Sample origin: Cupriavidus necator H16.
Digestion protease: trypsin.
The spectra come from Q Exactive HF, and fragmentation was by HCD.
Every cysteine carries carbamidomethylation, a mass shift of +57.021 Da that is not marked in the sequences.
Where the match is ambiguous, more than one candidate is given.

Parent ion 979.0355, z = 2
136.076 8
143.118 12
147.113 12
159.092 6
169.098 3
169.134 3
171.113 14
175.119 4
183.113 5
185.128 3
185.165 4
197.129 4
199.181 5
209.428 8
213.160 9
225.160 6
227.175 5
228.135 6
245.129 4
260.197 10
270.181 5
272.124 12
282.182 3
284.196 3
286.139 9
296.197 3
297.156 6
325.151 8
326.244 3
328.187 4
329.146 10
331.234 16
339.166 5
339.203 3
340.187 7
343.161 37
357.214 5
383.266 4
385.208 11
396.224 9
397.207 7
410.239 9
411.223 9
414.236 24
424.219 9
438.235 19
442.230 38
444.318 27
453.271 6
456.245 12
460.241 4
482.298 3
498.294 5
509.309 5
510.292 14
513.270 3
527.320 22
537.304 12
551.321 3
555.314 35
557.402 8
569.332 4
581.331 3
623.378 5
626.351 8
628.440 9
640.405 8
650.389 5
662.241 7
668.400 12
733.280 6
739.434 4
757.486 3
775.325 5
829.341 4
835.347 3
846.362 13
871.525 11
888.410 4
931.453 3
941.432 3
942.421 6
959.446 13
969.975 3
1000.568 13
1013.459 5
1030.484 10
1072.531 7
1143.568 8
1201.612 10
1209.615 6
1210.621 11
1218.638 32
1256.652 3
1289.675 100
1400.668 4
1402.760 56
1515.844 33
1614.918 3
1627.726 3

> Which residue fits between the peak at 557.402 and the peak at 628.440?
The step is 71.038; alanine (A) has residue mass 71.037 and matches it.

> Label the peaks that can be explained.
147.11 is y1 +K; 260.20 is y2 +I; 331.23 is y3 +A; 444.32 is y4 +L; 557.40 is y5 +I; 628.44 is y6 +A; 757.49 is y7 +E; 871.53 is y8 +N; 1000.57 is y9 +E; 1218.64 is y10 +W[+31.9898]; 1289.68 is y11 +A; 1402.76 is y12 +I; 1515.84 is y13 +L; 1614.92 is y14 +V; 171.11 is b2 +GL; 228.14 is b3 +G; 343.16 is b4 +D; 442.23 is b5 +V; 555.31 is b6 +L; 668.40 is b7 +I; 739.43 is b8 +A; 1400.67 is b13; 1201.61 is y10-NH3; 325.15 is b4-H2O; 424.22 is b5-H2O; 537.30 is b6-H2O; 650.39 is b7-H2O; 143.12 is a2; 414.24 is a5; 527.32 is a6; 640.41 is a7; 185.13 is internal IA; 185.17 is internal VL-CO; 199.18 is internal LI-CO; 213.16 is internal VL; 227.18 is internal LI; 272.12 is internal GDV; 286.14 is internal LGD; 326.24 is internal VLI; 328.19 is internal DVL; 385.21 is internal LGDV; 159.09 is W immonium

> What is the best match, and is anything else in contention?
GLGDVLIAW[+31.9898]ENEAILAIK - fairly confident